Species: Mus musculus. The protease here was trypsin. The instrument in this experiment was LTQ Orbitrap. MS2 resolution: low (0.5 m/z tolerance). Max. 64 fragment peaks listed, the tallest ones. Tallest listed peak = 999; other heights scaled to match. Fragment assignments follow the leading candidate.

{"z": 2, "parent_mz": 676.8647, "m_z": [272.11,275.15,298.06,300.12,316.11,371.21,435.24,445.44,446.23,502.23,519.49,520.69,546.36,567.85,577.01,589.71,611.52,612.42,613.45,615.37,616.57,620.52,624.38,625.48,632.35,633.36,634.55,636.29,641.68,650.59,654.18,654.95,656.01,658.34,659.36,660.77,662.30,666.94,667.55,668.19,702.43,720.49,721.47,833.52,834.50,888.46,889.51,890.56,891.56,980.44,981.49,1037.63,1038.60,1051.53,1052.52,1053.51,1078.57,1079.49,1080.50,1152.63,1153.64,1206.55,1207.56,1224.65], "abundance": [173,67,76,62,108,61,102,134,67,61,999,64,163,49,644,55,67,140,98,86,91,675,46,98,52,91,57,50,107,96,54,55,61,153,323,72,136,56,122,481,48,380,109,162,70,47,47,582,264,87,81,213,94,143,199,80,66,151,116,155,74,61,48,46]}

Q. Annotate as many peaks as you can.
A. 275.15 = y2 | 298.06 = b3-18 | 316.11 = b3 | 371.21 = y3-17 | 435.24 = a4 | 445.44 = y4 | 502.23 = b5-18 | 519.49 = y9^2+ | 546.36 = y5 | 567.85 = y10-18^2+ | 577.01 = y10^2+ | 615.37 = b6-18 | 620.52 = y11^2+ | 633.36 = b6 | 668.19 = prec-18^2+ | 702.43 = y6-18 | 720.49 = y6 | 721.47 = y6 iso1 | 833.52 = y7 | 834.50 = y7 iso1 | 890.56 = y8 | 891.56 = y8 iso1 | 1037.63 = y9 | 1038.60 = y9 iso1 | 1078.57 = b10 | 1152.63 = y10 | 1153.64 = y10 iso1 | 1206.55 = b11 | 1207.56 = b11 iso1

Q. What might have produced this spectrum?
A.
  LSDFGLC(pam)TGLKK	probable, 90%

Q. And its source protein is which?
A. Serine/threonine-protein kinase 38 (Stk38, Q91VJ4), residues 228 to 239 (shared; other genes: 1).

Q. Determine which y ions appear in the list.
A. y2, y4, y5, y6, y7, y8, y9, y10 and y11.

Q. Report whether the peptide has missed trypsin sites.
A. Yes, 1; the enzyme did not cut after K11.